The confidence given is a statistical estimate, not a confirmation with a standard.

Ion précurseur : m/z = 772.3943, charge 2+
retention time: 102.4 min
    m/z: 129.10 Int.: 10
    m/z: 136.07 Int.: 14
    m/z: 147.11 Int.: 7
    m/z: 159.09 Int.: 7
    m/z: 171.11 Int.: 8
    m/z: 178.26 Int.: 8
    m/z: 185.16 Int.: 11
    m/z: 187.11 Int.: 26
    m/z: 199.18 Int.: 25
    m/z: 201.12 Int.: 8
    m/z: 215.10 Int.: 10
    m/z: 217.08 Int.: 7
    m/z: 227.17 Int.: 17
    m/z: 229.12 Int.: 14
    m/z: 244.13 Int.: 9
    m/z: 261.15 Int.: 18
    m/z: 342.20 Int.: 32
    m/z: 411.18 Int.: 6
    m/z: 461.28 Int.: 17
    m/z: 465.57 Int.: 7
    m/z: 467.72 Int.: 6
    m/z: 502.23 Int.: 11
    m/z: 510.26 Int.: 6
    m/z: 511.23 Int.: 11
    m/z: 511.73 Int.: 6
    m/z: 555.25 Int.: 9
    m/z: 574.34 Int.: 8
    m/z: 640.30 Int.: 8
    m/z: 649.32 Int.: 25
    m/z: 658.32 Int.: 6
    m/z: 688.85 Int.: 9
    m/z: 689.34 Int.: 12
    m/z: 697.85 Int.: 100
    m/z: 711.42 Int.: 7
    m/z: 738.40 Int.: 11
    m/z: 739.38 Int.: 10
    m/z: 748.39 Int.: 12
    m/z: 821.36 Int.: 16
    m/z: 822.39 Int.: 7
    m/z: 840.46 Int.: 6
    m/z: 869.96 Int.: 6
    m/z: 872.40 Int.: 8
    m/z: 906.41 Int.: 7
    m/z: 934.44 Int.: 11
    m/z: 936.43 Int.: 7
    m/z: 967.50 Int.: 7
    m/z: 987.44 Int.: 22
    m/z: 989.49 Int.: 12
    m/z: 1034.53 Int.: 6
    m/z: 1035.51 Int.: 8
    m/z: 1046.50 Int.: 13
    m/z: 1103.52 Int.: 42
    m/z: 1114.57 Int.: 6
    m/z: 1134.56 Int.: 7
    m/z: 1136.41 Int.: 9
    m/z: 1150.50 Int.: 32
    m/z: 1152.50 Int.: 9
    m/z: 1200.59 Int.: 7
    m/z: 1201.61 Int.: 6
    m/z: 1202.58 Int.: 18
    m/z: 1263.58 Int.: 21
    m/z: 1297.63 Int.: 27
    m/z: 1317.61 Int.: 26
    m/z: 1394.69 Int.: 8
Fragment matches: y1 +K 147.11; y4 +ESF 510.26; y8 989.49; y9 +G 1046.50; y10 +G 1103.52; y11 +V 1202.58; y12 +D 1317.61; b2 +IL 227.17; b3 +D 342.20; b10 1034.53; y1-18 129.10; y5-17 640.30; a2 199.18
Top hit: ILDVGGGFQFESFK
Confidence: 0.99
Modified residues: none | Formula: C73H106N16O21 | Monoisotopic mass: 1542.7718 Da | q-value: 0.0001 | Observed mass: 1542.774 Da | Order not shown by the fragments: G7-F10, E11-F13

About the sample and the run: Experimental condition: organism: Saccharomyces cerevisiae. The proteins were cleaved with trypsin. Precursor fragmentation: HCD.